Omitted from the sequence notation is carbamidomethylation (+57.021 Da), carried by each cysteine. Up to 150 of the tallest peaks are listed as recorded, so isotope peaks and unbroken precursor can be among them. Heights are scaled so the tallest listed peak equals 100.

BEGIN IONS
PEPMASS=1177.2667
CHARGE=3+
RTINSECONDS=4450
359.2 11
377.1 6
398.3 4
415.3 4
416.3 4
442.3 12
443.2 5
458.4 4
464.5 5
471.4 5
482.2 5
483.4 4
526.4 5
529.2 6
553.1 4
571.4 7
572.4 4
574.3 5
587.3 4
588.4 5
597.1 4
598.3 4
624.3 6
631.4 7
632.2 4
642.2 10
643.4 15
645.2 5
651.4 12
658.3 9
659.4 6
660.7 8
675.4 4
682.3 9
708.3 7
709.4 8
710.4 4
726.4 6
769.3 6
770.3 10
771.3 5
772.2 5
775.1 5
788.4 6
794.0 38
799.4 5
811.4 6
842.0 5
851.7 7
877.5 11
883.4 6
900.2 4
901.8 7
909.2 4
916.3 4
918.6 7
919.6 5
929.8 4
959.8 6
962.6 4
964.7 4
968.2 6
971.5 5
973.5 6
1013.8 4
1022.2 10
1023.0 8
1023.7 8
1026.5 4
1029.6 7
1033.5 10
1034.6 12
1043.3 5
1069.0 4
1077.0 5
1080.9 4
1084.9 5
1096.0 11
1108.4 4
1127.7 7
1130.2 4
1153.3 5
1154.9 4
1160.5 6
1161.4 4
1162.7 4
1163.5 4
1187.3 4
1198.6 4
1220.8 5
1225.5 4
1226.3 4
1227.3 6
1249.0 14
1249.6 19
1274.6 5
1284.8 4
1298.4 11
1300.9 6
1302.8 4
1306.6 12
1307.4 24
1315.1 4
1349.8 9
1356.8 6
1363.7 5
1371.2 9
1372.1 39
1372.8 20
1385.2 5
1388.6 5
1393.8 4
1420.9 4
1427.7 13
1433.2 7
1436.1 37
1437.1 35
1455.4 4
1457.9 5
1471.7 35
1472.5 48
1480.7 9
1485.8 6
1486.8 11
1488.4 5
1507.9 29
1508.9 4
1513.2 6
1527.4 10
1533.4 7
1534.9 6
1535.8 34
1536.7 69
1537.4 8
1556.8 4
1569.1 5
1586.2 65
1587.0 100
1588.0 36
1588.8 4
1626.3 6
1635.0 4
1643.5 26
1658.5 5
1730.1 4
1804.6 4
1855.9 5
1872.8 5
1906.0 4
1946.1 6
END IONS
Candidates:
1. NMITGAAQMDGAILVVAATDGPMPQ(+0.98)THEHVLLAR [90%]
Monoisotopic mass: 3528.7527 Da | Mass error: +7.2 ppm | Bond coverage: 12 of 33 | Protein: Elongation factor Tu (tuf, U1G9Y4) | Species: Cutibacterium granulosum | Measured neutral mass: 3528.778 Da | Order not fixed by the main ion series: N1-T4, G5-A6, A12-I13, L14-V15, V16-D20, G21-M23, P24-H29, V30-R34
Fragment ions: 1586.2 [y31²⁺ or b31²⁺]; 1372.1 [y26²⁺]; 794.0 [y14²⁺]; 1436.1 [y27²⁺]; 1471.7 [y28²⁺]; 1535.8 [y30²⁺]; 1249.6 [y24²⁺]; 1427.7 [y27-NH3²⁺ or y27-H2O²⁺]; 651.4 [y11²⁺]; 442.3 [b4-H2O]; 1306.6 [y25²⁺]; 359.2 [y3 or b3]; 1486.8 [b15]; 1096.0 [y32³⁺ or b32³⁺]; 1033.5 [b10]; 770.3 [b8-NH3]; 642.2 [b7-NH3]; 1480.7 [b29²⁺]; 682.3 [y19³⁺]; 918.6 [b9]; 571.4 [y5]; 1220.8 [y23²⁺]; 771.3 [b8-NH3+i]; 1274.6 [b13]

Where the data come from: Sample species: Cutibacterium granulosum DSM 20700. The digesting enzyme was trypsin. Instrument and fragmentation method: Orbitrap Fusion Lumos, CID. Fragment tolerance: 0.5 m/z.